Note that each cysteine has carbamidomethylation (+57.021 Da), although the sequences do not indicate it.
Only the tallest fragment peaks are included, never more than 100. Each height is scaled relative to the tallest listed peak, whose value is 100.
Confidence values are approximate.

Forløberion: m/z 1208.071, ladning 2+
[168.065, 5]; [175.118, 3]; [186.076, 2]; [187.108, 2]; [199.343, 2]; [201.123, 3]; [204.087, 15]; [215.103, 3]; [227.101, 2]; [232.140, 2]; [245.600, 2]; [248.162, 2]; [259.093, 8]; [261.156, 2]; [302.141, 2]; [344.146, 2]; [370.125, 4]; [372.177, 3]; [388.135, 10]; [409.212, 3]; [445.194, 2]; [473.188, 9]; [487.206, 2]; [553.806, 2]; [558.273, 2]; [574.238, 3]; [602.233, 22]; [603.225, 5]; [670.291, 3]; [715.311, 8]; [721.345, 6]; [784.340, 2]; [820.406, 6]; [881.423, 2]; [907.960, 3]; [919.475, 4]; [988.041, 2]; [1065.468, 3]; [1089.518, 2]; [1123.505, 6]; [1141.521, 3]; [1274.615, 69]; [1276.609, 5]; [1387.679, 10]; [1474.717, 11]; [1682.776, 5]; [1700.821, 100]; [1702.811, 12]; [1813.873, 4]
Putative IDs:
1. DVEEELPESLPEEVVQSEETK (confidence 99%)
Modifications: none | Monoisotopic mass: 2414.1224 Da | Bonds covered: 12 of 20 | Neutral mass: 2414.127 Da | Residues the ladder does not order: D1-V2, P7-E8, P11-E13, Q16-E19, T20-K21
Ions assigned: {"y2 +TK": 248.162, "y6": 721.345, "y7 +V": 820.406, "y8 +V": 919.475, "y11 +PEE": 1274.615, "y12 +L": 1387.679, "y13 +S": 1474.717, "y15 +PE": 1700.821, "y16 +L": 1813.873, "b2 +DV": 215.103, "b3 +E": 344.146, "b4 +E": 473.188, "b5 +E": 602.233, "b6 +L": 715.311, "b10": 1141.521, "b10-H2O": 1123.505, "a2": 187.108, "a4": 445.194, "a5": 574.238, "SL internal": 201.123, "PE internal": 227.101, "EE internal": 259.093, "EEE-H2O internal": 370.125, "EEL internal": 372.177, "EEE internal": 388.135, "VEEE internal": 487.206}

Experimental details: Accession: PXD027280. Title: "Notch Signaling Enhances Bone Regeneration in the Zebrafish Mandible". Sample origin: Danio rerio. The sample: material: regenerating mandible tissue. The peptides result from digestion with trypsin. Spectrometer: Q Exactive HF. Peaks come from MaxQuant's processed lists, in which most multiply charged fragments are given as 1+.